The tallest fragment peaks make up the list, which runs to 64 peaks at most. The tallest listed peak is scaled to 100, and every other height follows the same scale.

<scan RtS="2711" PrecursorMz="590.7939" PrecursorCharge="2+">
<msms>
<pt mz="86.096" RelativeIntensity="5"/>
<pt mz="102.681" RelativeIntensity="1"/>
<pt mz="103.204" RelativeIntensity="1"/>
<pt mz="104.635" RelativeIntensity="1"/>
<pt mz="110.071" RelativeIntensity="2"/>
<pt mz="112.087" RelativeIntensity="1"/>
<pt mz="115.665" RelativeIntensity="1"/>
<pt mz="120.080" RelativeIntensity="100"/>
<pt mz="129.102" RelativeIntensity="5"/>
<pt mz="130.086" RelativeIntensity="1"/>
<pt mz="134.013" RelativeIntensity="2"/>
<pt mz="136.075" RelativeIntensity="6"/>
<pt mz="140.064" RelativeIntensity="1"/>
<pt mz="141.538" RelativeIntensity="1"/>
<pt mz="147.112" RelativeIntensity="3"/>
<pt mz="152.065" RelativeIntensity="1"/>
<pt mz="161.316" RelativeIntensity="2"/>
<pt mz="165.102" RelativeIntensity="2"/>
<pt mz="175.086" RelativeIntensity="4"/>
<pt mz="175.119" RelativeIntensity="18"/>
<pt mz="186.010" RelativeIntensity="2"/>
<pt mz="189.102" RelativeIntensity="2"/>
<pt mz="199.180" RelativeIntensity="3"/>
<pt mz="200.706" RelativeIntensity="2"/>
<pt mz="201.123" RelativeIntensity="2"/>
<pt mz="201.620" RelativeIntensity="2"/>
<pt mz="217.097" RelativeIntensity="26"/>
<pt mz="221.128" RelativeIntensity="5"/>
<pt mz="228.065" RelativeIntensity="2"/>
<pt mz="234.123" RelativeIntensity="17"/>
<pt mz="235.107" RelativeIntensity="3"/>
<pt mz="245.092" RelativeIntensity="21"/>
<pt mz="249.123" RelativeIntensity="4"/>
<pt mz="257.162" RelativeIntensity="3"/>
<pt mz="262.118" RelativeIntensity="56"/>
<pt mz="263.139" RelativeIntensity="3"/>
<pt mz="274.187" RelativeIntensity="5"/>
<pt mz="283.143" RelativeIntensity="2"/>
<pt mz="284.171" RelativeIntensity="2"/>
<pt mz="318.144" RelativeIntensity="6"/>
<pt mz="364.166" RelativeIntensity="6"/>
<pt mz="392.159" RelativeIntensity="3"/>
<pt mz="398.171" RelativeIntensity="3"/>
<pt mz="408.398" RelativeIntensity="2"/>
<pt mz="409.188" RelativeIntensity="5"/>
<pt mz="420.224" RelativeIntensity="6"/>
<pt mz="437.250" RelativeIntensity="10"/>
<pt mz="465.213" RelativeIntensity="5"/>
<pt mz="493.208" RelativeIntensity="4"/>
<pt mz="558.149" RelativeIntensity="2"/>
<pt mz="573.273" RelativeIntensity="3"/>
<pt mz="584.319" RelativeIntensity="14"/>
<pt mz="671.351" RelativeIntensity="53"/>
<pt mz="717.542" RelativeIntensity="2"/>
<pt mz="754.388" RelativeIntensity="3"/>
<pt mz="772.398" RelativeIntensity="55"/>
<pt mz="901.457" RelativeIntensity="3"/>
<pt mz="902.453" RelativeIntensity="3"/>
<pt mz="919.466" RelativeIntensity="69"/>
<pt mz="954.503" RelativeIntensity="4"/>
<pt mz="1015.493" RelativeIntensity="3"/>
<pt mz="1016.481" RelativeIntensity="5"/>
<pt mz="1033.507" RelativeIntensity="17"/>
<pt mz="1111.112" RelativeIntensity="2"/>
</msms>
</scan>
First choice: FNFTSFYVR
P(correct): 99%
Elemental formula: C58H77N13O14 | Theoretical neutral mass: 1179.5713 Da | Precursor error: +1.7 ppm | Explained intensity: 86% | Backbone bonds with an ion: 8 of 8 | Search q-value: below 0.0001
Ions assigned:
y1	175.119
y2	274.187
y3	437.250
y4	584.319
y5	671.351
y6	772.398
y7	919.466
y8	1033.507
b2	262.118
b3	409.188
y2-NH3	257.162
y3-NH3	420.224
y6-H2O	754.388
y7-H2O	901.457
y8-H2O	1015.493
y8-NH3	1016.481
b2-NH3	245.092
b3-NH3	392.159
b4-NH3	493.208
a2	234.123
internal SF-H2O	217.097
internal FT-CO	221.128
internal SF	235.107
internal FT	249.123
internal YV	263.139
internal SFY	398.171
R-NH3 immonium	112.087
F immonium	120.080
Y immonium	136.075
y7-H2O iso1	902.453

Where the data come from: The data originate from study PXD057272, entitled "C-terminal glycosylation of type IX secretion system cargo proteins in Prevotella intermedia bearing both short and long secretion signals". The biological source of the sample is Prevotella intermedia ATCC 25611 = DSM 20706. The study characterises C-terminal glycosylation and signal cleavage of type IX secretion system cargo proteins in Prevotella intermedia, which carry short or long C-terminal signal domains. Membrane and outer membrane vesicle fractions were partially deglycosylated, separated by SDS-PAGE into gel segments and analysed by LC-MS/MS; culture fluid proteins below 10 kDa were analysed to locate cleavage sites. Experimental condition: strain: ATCC 25611; medium: brain-heart infusion and tryptic soy broth with hemin, vitamin K and cysteine; time: 24 h growth. Digestion: trypsin. Instrument | Orbitrap Fusion Lumos.